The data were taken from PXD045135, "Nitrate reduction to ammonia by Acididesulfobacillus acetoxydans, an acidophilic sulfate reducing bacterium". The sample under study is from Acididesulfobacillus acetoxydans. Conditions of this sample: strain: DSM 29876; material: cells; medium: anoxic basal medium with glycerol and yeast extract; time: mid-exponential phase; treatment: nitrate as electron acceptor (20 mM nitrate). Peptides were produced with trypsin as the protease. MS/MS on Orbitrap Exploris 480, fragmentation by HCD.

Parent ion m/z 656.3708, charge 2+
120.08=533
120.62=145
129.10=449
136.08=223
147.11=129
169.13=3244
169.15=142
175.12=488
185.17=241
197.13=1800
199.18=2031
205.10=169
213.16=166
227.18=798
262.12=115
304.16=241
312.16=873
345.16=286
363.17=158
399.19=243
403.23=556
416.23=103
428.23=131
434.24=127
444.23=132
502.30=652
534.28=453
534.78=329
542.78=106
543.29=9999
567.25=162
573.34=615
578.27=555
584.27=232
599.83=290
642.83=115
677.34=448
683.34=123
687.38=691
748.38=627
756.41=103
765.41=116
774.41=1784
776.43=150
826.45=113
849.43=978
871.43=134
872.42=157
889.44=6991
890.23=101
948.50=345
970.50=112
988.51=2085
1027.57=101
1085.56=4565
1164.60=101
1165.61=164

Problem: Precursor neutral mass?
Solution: 1310.727 Da. Working: subtract the proton mass 1.00728 from the m/z, then multiply by 2.

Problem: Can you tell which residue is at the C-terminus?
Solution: Arginine (R).

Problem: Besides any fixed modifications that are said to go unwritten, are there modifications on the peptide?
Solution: None to report.

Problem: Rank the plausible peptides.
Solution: LLPVDSNAVVER
Estimated confidence: 0.99

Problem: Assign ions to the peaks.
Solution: 169.13 int(PV-CO), 175.12 y1, 197.13 int(PV), 199.18 a2, 227.18 b2, 304.16 y2, 312.16 int(PVD), 399.19 int(PVDS), 403.23 y3, 502.30 y4, 534.28 y10-H2O++, 534.78 y10-NH3++, 543.29 y10++, 573.34 y5, 584.27 int(PVDSNA), 599.83 y11++, 687.38 y6, 774.41 y7, 871.43 y8-H2O, 872.42 y8-NH3, 889.44 y8, 970.50 y9-H2O, 988.51 y9, 1085.56 y10
Further peaks fit a co-eluting peptide: FGGTVTAVSMGGAR, charge 2, m/z 655.83; its peaks: 205.10 b2, 262.12 b3, 363.17 b4, 578.27 y6, 677.34 y7, 748.38 y8, 849.43 y9, 948.50 y10